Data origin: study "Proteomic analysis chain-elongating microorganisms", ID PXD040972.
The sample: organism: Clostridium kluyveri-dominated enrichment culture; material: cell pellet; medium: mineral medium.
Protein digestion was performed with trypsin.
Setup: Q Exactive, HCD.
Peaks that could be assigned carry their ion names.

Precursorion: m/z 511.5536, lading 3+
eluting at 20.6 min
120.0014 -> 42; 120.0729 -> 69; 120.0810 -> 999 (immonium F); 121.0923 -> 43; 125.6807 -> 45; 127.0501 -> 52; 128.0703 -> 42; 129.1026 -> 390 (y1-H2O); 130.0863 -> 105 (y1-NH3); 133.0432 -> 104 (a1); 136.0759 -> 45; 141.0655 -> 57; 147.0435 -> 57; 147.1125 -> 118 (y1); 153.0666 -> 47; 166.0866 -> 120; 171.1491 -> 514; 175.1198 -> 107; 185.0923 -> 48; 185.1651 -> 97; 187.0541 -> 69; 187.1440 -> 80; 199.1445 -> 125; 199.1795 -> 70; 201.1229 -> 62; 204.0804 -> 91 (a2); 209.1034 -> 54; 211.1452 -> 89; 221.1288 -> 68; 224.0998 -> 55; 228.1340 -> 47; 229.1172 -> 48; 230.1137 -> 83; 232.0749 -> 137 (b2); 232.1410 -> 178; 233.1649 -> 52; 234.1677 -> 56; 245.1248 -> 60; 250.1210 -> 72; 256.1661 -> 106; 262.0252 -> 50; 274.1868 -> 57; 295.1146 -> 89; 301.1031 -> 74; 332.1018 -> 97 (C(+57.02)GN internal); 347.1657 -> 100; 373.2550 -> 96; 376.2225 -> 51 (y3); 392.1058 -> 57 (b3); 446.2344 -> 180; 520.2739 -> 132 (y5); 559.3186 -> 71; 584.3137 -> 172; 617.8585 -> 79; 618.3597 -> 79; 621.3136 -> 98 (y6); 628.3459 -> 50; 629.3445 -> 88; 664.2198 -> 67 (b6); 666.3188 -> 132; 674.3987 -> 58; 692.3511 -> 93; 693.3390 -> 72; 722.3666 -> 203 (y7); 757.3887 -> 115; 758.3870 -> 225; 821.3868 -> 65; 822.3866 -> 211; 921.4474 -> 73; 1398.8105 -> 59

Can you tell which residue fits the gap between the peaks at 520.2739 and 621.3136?
The interval measures 101.0397 and matches threonine (T), residue mass 101.0477.

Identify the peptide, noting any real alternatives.
- C(+57.02)AC(+57.02)GNTFTTGSTQK, high